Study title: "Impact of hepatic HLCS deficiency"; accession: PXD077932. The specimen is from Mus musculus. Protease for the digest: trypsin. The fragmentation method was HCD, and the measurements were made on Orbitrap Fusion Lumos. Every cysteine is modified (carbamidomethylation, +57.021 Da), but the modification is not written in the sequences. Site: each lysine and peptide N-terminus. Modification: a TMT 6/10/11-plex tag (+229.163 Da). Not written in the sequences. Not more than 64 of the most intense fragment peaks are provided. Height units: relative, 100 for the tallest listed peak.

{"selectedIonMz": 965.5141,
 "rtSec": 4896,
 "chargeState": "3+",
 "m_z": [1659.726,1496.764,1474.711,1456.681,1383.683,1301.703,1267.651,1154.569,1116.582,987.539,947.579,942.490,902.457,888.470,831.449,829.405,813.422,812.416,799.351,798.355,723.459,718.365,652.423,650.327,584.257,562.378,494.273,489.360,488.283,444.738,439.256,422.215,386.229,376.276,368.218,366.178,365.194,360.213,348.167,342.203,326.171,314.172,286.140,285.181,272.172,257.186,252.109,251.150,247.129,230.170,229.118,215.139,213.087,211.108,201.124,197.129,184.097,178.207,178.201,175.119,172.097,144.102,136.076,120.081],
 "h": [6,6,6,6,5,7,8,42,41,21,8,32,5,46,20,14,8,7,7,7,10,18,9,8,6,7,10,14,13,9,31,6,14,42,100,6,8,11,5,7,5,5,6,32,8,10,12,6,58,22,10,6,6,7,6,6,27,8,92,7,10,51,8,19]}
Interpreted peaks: {"888.470": "b6", "1154.569": "y10", "1116.582": "b8", "942.490": "y8", "439.256": "LDLP internal", "230.170": "whole tag", "987.539": "b7", "831.449": "b5", "718.365": "b4", "829.405": "y7", "488.283": "y4", "1267.651": "y11", "175.119": "y1", "342.203": "VEL internal", "286.140": "GVE internal", "584.257": "PEDEL internal", "314.172": "ELA internal", "326.171": "DLP internal"}
Shortlist:
1) MVEEIGVELAVLDLPDLPEDELAR, 0.90
Modifications: only the fixed ones; Molecular formula: C125[13C]4H213N28[15N]O43S; Calculated mass: 2893.5197 Da; Share of listed intensity explained: 33%; Backbone bonds with an ion: 11 of 23; Residues whose order the peaks leave open: M1-E4, L9-D13, P15-D16, P18-D20, E21-A23